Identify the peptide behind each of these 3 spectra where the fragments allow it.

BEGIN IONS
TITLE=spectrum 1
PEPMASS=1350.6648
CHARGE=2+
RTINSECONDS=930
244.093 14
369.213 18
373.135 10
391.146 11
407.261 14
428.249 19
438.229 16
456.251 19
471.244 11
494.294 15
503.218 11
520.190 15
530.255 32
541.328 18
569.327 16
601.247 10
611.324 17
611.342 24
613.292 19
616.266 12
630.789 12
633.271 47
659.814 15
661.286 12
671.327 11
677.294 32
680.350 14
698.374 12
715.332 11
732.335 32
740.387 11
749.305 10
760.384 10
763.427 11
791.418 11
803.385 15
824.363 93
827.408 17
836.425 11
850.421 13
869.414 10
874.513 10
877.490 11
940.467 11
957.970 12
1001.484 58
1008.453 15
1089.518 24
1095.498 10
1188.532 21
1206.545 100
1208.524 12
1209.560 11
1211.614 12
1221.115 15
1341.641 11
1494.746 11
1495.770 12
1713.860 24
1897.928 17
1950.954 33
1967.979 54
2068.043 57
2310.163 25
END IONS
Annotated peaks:
| m/z | ion |
|---|---|
| 391.15 | y3 |
| 520.19 | y4 |
| 633.27 | y5 |
| 732.34 | y6 |
| 803.39 | y7 |
| 1001.48 | y9 |
| 1494.75 | y14 |
| 530.26 | b5 |
| 677.29 | b6 |
| 824.36 | b7 |
| 1008.45 | b9 |
| 1206.55 | b11 |
| 850.42 | b16^2 |
| 1897.93 | b18 |
| 2068.04 | b20 |
| 2310.16 | b22 |
| 244.09 | y2-H2O |
| 373.14 | y3-H2O |
| 613.29 | b6-CH4SO |
| 1188.53 | b11-H2O |
| 940.47 | b18-H2O^2 |
| 1950.95 | b19-H2O |
| 1211.61 | b23-NH3^2 |
| 1341.64 | p-H2O^2 |
| 369.21 | PTAV internal |
| 471.24 | VIEE internal |
| 494.29 | PPLVS internal |
| 611.34 | PTAVIE internal |
Hits:
1. SKNAEM(+15.99)FPSPTPPLVSPTAVIEEEN (90%)
Matched intensity: 60%
Termini: one end was not made by the enzyme

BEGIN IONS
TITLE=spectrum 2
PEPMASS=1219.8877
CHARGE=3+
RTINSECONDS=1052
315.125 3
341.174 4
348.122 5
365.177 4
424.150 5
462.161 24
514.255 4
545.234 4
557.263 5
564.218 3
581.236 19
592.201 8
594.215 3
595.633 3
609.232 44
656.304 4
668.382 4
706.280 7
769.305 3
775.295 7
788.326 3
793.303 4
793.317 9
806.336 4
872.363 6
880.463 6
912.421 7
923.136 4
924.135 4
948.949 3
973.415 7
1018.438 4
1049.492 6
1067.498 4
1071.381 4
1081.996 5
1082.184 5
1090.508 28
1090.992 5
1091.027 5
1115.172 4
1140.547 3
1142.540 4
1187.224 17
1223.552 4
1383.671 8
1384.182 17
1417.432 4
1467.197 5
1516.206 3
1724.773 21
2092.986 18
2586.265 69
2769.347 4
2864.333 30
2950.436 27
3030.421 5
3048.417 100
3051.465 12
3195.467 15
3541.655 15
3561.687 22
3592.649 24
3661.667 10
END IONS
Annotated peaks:
| m/z | ion |
|---|---|
| 880.46 | y7 |
| 806.34 | y13^2 |
| 1724.77 | y14 |
| 912.42 | y15^2 |
| 2092.99 | y18 |
| 1090.51 | y19^2 |
| 2586.27 | y23 |
| 2864.33 | y25 |
| 3048.42 | y27 |
| 3195.47 | y28 |
| 315.13 | b3 |
| 462.16 | b4 |
| 609.23 | b5 |
| 706.28 | b6 |
| 793.32 | b7 |
| 1071.38 | b9 |
| 1082.00 | y19-NH3^2 |
| 1383.67 | y25-H3PO4^2 |
| 2950.44 | y27-H3PO4 |
| 3030.42 | y27-H2O |
| 1516.21 | y27-NH3^2 |
| 545.23 | b5-CH4SO |
| 592.20 | b5-NH3 |
| 872.36 | b8-H2O |
| 973.42 | b9-H3PO4 |
| 581.24 | a5 |
| 348.12 | AEM(+15.99) internal |
| 424.15 | EM(+15.99)F internal |
| 1384.18 | y25-H3PO4^2 iso1 |
Hits:
1. NAEM(+15.99)FPSPT(+79.97)PPLVSPTAVIEEENDDSVREFSR selected as M+1 (90%)
Matched intensity: 70%

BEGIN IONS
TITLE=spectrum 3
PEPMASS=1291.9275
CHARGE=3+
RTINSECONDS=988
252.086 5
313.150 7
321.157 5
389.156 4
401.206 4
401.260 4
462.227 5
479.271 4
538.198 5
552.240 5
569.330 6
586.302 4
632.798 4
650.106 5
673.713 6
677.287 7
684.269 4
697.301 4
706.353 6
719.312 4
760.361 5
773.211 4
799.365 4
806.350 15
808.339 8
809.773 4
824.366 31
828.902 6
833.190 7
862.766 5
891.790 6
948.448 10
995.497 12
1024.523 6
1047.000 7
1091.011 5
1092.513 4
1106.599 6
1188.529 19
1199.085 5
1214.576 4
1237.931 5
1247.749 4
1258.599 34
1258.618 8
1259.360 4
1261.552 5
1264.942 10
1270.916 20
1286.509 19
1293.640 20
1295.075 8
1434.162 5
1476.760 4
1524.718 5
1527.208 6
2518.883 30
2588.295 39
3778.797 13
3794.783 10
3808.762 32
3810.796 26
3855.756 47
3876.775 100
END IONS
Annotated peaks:
| m/z | ion |
|---|---|
| 995.50 | y8 |
| 806.35 | y13^2 |
| 1047.00 | y18^2 |
| 1293.64 | y23^2 |
| 1524.72 | y27^2 |
| 677.29 | b6 |
| 824.37 | b7 |
| 1286.51 | b11 |
| 1092.51 | y9-H2O |
| 313.15 | b3-NH3 |
| 760.36 | b7-CH4SO |
| 1188.53 | b11-H3PO4 |
| 1258.60 | p-H3PO4^3 |
Hits:
1. SKNAEM(+15.99)FPSPT(+79.97)PPLVSPTAVIEEENDDSVREFSR selected as M+2 (35%)
2. SKNAEM(+15.99)FPS(+79.97)PTPPLVSPTAVIEEENDDSVREFSR selected as M+2 (25%)

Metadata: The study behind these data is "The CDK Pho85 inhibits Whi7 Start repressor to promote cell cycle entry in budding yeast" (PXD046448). The sample material stems from Saccharomyces cerevisiae. Sample details: genotype: pho85 deletion; method: TiO2 phospho enrichment, timsTOF Flex ddaPASEF. Proteolysis was carried out with trypsin.